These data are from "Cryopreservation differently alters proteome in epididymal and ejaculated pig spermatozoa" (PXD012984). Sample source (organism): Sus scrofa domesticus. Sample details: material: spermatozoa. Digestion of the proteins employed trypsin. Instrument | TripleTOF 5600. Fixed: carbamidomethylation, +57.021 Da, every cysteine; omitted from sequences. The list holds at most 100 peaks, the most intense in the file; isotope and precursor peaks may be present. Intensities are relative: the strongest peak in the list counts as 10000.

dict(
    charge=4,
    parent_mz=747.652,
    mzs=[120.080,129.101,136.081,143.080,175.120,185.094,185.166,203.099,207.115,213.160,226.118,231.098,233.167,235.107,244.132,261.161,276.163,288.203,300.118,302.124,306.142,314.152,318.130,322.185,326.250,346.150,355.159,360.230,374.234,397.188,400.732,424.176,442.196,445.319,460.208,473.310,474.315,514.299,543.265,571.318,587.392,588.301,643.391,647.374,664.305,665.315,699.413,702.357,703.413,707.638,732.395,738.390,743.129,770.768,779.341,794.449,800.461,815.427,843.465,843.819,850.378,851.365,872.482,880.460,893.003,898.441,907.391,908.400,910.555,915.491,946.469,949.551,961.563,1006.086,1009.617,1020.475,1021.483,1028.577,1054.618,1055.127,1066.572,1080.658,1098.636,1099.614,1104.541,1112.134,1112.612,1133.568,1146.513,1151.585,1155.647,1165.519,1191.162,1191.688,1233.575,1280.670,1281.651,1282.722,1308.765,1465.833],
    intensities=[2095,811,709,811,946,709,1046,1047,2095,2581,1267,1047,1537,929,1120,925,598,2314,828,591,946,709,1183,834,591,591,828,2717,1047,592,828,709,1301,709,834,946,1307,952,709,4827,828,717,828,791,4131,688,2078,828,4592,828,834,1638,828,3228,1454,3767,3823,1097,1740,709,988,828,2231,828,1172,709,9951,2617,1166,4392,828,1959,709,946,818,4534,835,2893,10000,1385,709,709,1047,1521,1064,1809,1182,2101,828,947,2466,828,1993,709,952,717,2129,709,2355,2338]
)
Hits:
- AATESFASDPILYRPVAVALDTKGPEIR - 0.99
Mods: none
Formula: C134H215N35O42
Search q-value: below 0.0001
Observed mass: 2986.579 Da
Peak labels: Imm-F 120.080, b2 143.080, y1 175.120, int SF-28 207.115, b3-18 226.118, int TE 231.098, int SF 235.107, b3 244.132, y2 288.203, int SDP 300.118, int TES 318.130, b4-18 355.159, y7^2+ 400.732, b5-18 442.196, b5 460.208, y4 514.299, y5 571.318, int PILYR 643.391, y6 699.413, y19^3+ 703.413, y21^3+ 770.768, y22^3+ 794.449, y7 800.461, y23^3+ 843.465, y24^3+ 872.482, y16^2+ 893.003, y8 915.491, y17^2+ 949.551, y18^2+ 1006.086, y9 1028.577, y19^2+ 1054.618, y19^2+ isotope 1055.127, y10 1099.614, y20^2+ 1112.134, y21^2+ 1155.647, y22^2+ 1191.162, y14 1465.833